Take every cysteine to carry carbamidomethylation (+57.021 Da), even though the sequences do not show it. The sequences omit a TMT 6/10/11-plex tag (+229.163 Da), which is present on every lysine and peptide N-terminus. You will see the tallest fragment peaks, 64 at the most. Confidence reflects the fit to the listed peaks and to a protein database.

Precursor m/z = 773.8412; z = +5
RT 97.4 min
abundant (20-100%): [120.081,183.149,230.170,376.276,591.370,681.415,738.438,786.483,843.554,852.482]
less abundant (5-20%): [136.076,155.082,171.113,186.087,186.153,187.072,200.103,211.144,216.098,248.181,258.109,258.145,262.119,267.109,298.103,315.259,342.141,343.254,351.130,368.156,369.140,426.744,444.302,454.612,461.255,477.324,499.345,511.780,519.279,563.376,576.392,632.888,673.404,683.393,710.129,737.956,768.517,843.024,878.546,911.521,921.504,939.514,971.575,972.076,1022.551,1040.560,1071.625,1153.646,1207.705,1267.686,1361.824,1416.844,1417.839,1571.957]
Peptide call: LTFFNSTLNTSGLVAQGEALPIPGAHRPGLVTK, very strong
Mods: only the fixed ones
Monoisotopic mass: 3864.1667 Da
Mass error: +0.7 ppm
Source protein: Cytosolic 10-formyltetrahydrofolate dehydrogenase (Aldh1l1, Q8R0Y6)
Precursor neutral mass: 3864.170 Da
Order taken from the database: T10-Q16, G17-E18, G24-R27, P28-L30
Annotation: 681.415 y11++, 786.483 y13++, 230.170 whole tag, 120.081 imm F, 591.370 b3+, 376.276 y1+, 738.438 b4+, 183.149 int(LP-CO), 852.482 b5+, 843.554 y6+, 1022.551 b7-H2O+, 1361.824 y11+, 444.302 b2+, 1040.560 b7+, 258.109 int(GEA), 972.076 y17++ 13C, 454.612 y11+++, 343.254 b1+, 216.098 int(NT), 878.546 y15++, 632.888 y10++, 211.144 int(LP), 477.324 y2+, 187.072 int(GE), 186.087 int(QG), 200.103 int(AQ), 258.145 int(SGL), 1153.646 b8+, 563.376 a3+, 519.279 int(PGAHR), 939.514 b6+, 921.504 b6-H2O+, 1571.957 y13+, 971.575 y17++, 262.119 int(FN), 843.024 y14++, 576.392 y3+, 737.956 y12++, 171.113 int(GL), 155.082 int(PG), 315.259 a1+, 1267.686 b9+, 911.521 a6+

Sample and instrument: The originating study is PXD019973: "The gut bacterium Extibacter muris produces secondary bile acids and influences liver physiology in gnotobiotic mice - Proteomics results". Sample from Mus musculus. Experimental condition: material: liver. Digested with trypsin. Measured on Q Exactive HF.